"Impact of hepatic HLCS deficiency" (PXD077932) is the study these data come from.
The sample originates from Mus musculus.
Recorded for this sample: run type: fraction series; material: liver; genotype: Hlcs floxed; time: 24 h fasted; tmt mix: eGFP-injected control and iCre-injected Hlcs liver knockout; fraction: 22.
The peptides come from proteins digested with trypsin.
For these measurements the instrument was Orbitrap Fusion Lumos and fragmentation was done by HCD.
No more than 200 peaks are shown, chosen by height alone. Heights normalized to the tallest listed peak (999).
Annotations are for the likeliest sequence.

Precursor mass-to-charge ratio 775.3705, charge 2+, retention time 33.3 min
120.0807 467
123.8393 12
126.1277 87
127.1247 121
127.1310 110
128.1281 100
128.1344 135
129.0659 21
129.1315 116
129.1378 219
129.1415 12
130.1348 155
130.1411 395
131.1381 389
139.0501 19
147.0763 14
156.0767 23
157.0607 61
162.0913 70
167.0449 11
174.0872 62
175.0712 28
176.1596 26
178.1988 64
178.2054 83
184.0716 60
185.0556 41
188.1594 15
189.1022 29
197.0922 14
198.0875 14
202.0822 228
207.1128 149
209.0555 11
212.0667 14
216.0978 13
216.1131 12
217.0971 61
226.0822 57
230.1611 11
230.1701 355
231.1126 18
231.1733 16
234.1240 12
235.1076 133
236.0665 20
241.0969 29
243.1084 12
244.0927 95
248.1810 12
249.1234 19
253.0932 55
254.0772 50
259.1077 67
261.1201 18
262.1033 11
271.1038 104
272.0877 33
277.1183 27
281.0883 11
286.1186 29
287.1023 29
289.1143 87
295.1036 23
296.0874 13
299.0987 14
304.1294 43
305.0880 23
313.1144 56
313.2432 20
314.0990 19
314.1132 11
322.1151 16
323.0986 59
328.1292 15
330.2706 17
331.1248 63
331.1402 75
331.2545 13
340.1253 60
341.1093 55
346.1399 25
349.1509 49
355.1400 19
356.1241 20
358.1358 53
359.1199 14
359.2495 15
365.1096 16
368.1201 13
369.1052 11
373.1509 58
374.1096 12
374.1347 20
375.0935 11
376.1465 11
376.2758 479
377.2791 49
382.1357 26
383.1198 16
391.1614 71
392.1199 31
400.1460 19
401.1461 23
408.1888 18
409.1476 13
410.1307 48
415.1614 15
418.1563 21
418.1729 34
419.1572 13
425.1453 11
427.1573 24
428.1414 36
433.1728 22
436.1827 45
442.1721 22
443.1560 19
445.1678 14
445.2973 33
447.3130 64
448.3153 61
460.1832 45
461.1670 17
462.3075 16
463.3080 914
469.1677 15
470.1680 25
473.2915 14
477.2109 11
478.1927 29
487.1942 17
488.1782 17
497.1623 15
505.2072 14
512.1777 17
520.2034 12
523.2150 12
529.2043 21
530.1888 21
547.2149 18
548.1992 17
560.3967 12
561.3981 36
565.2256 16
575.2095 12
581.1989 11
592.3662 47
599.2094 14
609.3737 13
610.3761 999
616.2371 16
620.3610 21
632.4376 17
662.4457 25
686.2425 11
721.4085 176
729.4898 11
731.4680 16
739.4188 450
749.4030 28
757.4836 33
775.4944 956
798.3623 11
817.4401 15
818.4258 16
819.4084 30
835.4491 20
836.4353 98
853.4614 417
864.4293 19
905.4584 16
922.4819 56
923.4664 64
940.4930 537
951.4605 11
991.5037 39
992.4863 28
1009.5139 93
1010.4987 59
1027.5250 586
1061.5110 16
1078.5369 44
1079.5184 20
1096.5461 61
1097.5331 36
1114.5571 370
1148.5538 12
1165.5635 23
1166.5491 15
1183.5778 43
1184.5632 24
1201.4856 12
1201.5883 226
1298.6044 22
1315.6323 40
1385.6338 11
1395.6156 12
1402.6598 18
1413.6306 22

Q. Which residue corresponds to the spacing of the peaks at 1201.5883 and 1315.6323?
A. Between the peaks lies a gap of 114.0440, matching asparagine (N), for which the residue mass is 114.0429.

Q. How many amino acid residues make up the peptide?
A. Its length is 12 residues.

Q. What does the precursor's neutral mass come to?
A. Computed: 1548.726 Da. Method: (m/z − 1.00728) × 2.

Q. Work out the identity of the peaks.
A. y1 +K[+229.1629] (376.2758); y2 +S (463.3080); y3 +F (610.3761); y4 +E (739.4188); y5 +N (853.4614); y6 +S (940.4930); y7 +S (1027.5250); y8 +S (1114.5571); y9 +S (1201.5883); y10 +N (1315.6323); y11 +S (1402.6598); b2 +FS (235.1076); b3 +N (349.1509); b4 +S (436.1827); b5 +S (523.2150); y1-NH3 (359.2495); y2-H2O (445.2973); y3-H2O (592.3662); y4-H2O (721.4085); y5-H2O (835.4491); y5-NH3 (836.4353); y6-H2O (922.4819); y6-NH3 (923.4664); y7-H2O (1009.5139); y7-NH3 (1010.4987); y8-H2O (1096.5461); y8-NH3 (1097.5331); y9-H2O (1183.5778); y9-NH3 (1184.5632); y10-NH3 (1298.6044); y11-NH3 (1385.6338); b2-H2O (217.0971); b3-H2O (331.1402); b4-H2O (418.1729); b5-H2O (505.2072); a2 (207.1128); a4 (408.1888); internal-SS-CO (147.0763); internal-SS-H2O (157.0607); internal-SN-CO (174.0872); internal-SS (175.0712); internal-SN-H2O (184.0716); internal-SN (202.0822); internal-NE-CO (216.0978); internal-NE-H2O (226.0822); internal-NE (244.0927); internal-EF-CO (249.1234); internal-EF-H2O (259.1077); internal-SSS (262.1033); internal-SNS-H2O (271.1038); internal-EF (277.1183); internal-SNS (289.1143); internal-SNE-H2O (313.1144); internal-SNE (331.1248); internal-NEF-H2O (373.1509); internal-SNSS (376.1465); internal-NEF (391.1614); internal-SSNE (418.1563); internal-SNEF (478.1927); immonium F (120.0807); whole tag (230.1701); tag reporter (126.1277); tag reporter (127.1247); tag reporter (127.1310); tag reporter (128.1281); tag reporter (128.1344); tag reporter (129.1315); tag reporter (129.1378); tag reporter (129.1415); tag reporter (130.1348); tag reporter (130.1411); tag reporter (131.1381); whole tag isotope (231.1733); y1 isotope (377.2791)

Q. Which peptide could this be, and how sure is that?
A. FSNSSSSNEFSK[+229.1629], 0.99

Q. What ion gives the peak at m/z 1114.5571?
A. The identity of the m/z 1114.5571 peak is y8: the last 8 residues (SSSNEFSK), charge 1+.

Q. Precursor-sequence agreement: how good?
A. The theoretical m/z is 775.3702, which gives an error of +0.3 ppm.

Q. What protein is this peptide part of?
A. Filaggrin-2 (FLG2, Q5D862, Homo sapiens), residues 404 to 415.

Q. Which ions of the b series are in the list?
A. b2, b3, b4 and b5.